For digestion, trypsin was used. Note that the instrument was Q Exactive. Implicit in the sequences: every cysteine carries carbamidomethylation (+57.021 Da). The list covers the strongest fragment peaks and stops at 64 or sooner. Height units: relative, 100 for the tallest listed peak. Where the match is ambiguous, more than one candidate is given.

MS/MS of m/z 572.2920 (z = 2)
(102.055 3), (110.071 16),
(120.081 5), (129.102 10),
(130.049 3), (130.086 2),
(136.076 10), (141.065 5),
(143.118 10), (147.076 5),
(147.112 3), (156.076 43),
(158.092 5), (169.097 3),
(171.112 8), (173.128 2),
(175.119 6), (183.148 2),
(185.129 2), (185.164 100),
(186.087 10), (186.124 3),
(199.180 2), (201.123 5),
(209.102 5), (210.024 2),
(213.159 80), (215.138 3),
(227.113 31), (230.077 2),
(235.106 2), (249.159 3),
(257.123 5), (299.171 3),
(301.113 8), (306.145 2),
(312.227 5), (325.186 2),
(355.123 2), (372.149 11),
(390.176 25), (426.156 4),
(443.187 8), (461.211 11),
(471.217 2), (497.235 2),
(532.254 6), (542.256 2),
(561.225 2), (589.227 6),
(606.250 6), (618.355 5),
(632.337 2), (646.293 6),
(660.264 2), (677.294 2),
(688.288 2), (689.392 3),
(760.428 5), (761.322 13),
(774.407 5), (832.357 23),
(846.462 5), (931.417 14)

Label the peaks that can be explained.
y1+ +H 156.076
y2+ +A 227.113
y3+ +Y 390.176
y4+ +A 461.211
y5+ +A 532.254
y6+ +N 646.293
y7+ +D 761.322
y8+ +A 832.357
y9+ +V 931.417
b2+ +VL 213.159
b3+ +V 312.227
y2-H2O+ 209.102
a2+ 185.164
internal VA-CO 143.118
internal NA-CO 158.092
internal VA 171.112
internal NA 186.087
internal DN 230.077
internal AY 235.106
internal NAA 257.123
internal ADN 301.113
internal AAY 306.145
internal ADNA 372.149
Imm-H 110.071
Imm-Y 136.076

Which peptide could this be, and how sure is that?
VLVADNAAYAH
Confidence: 0.99

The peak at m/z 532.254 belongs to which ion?
m/z 532.254 is y5+: the last 5 residues (AAYAH), charge 1+.